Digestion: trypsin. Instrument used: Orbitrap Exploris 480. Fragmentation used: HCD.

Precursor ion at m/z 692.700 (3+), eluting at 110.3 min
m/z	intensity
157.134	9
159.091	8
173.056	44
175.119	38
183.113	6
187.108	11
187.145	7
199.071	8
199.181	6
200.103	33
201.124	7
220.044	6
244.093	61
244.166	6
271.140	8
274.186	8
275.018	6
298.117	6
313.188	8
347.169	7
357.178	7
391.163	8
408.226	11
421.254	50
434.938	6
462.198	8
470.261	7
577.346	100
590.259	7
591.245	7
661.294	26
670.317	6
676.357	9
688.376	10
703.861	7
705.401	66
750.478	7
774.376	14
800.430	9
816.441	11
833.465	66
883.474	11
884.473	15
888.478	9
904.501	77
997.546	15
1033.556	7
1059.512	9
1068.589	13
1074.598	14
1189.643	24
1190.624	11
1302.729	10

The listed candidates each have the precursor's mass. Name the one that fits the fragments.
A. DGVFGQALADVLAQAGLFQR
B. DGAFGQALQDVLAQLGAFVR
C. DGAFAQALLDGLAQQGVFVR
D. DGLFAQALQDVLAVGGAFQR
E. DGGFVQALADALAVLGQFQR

C fits best. Tally of matched b and y ions: 2 for A, 6 for B, 18 for C, 4 for D and 2 for E.

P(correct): 99%
Ion assignments:
mz,ion
173.056,b2
175.119,y1
200.103,internal AQ
244.093,b3
271.140,internal AQA
274.186,y2
313.188,internal QAL
347.169,internal FAQ
357.178,internal DGLA
391.163,b4
421.254,y3
462.198,b5
577.346,y5
590.259,b6
661.294,b7
688.376,y6-NH3
705.401,y6
774.376,b8
816.441,y7-NH3
833.465,y7
904.501,y8
1059.512,b11
1074.598,y10
1189.643,y11
1302.729,y12